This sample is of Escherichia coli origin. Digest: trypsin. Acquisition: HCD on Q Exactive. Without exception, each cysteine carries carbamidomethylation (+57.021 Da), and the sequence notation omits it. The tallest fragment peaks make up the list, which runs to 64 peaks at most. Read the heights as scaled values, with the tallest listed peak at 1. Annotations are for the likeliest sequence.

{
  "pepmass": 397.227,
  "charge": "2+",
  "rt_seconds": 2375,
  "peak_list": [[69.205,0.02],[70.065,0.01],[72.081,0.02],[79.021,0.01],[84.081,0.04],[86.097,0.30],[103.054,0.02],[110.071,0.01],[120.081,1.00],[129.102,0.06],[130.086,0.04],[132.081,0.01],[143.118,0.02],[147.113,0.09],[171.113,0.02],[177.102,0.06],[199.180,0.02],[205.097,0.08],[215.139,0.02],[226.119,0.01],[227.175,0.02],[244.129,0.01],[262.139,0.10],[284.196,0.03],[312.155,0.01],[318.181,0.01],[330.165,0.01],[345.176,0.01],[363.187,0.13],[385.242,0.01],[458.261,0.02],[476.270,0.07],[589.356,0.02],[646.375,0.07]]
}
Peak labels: 84.08 -> imm(K-NH3), 86.10 -> imm(L/I), 120.08 -> imm(F), 129.10 -> y1-H2O, 130.09 -> y1-NH3, 143.12 -> GL-CO internal, 147.11 -> y1, 171.11 -> GL internal, 177.10 -> a2, 199.18 -> LL-CO internal, 205.10 -> b2, 215.14 -> LT internal, 227.18 -> LL internal, 244.13 -> y2-H2O, 262.14 -> y2, 284.20 -> GLL internal, 312.16 -> LTD-H2O internal, 318.18 -> b3, 330.17 -> LTD internal, 345.18 -> y3-H2O, 363.19 -> y3, 385.24 -> GLLT internal, 458.26 -> y4-H2O, 476.27 -> y4, 589.36 -> y5, 646.38 -> y6
Plausible peptides: {"FGLLTDK": 0.99}
Elemental formula: C37H60N8O11 | Bond coverage: 6 of 6 | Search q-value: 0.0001 | Taxon: Escherichia coli | Measured neutral mass: 792.439 Da | Residues the ladder does not order: none